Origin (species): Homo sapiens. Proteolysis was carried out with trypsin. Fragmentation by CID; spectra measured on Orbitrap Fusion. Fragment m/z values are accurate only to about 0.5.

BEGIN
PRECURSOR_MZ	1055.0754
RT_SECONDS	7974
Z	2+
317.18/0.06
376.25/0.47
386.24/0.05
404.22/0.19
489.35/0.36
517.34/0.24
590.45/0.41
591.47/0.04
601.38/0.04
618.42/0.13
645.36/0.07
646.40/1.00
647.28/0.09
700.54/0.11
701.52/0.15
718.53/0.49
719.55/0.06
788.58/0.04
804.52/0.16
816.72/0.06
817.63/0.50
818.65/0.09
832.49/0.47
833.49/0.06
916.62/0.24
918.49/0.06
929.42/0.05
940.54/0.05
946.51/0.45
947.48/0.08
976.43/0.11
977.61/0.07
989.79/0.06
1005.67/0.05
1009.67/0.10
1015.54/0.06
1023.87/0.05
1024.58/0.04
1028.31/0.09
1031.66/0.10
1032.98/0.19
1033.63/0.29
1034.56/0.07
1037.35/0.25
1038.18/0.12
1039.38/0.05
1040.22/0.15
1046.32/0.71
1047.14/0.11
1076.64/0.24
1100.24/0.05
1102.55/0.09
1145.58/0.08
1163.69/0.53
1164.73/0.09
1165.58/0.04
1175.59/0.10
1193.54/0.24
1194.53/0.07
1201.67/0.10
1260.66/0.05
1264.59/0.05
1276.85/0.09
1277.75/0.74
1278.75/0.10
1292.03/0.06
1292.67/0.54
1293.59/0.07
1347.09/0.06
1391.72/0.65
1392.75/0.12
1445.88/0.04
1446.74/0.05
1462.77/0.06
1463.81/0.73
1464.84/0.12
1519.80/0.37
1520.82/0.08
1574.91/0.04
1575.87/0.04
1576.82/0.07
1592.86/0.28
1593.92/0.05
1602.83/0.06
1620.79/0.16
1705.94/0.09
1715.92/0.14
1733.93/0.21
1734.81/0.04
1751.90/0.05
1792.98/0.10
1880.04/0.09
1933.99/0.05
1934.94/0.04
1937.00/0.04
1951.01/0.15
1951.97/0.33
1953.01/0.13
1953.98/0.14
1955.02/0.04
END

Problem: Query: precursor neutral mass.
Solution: The value is 2108.136 Da, the product of (m/z − 1.00728) and 2.

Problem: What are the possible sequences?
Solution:
1. [TMT6plex]-SSLEWNSC[Carbamidomethyl]VVQTLK[TMT6plex] (prob. 99%)

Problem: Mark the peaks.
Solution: 646.40 is b4; 1277.75 is y9; 1463.81 is y10; 1046.32 is precursor-H2O^2+; 1391.72 is b10; 1292.67 is b9; 1163.69 is y8; 817.63 is y5; 718.53 is y4; 376.25 is a2 or y1; 832.49 is b5; 946.51 is b6; 590.45 is y3; 1519.80 is b11; 489.35 is y2 or a3; 1033.63 is b7; 1592.86 is y11; 517.34 is b3; 1193.54 is b8; 1076.64 is y7; 916.62 is y6; 1733.93 is b13; 404.22 is b2; 804.52 is a5; 1620.79 is b12; 701.52 is y4-NH3; 1715.92 is b13-H2O; 618.42 is a4; 1464.84 is y10 13C; 1392.75 is b10 13C; 700.54 is y4-H2O; 1278.75 is y9 13C; 1792.98 is y13; 1175.59 is b8-H2O; 818.65 is y5 13C; 1164.73 is y8 13C; 1705.94 is y12; 647.28 is b4 13C; 1520.82 is b11 13C; 947.48 is b6 13C; 1293.59 is b9 13C; 1034.56 is b7 13C; 1194.53 is b8 13C; 918.49 is a6; 719.55 is y4 13C; 317.18 is b1; 1602.83 is b12-H2O; 1015.54 is b7-H2O; 833.49 is b5 13C; 929.42 is b6-NH3; 1446.74 is y10-NH3; 1260.66 is y9-NH3; 1264.59 is a9; 1593.92 is y11 13C; 386.24 is b2-H2O; 1734.81 is b13 13C; 1445.88 is y10-H2O; 1574.91 is y11-H2O; 591.47 is y3 13C

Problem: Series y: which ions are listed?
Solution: y3, y4, y5, y6, y7, y8, y9, y10, y11, y12 and y13.

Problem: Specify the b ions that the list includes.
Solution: b1, b2, b3, b4, b5, b6, b7, b8, b9, b10, b11, b12 and b13.

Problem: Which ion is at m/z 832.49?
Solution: The ion at m/z 832.49 is b5, corresponding to the first 5 residues (SSLEW), charge 1+.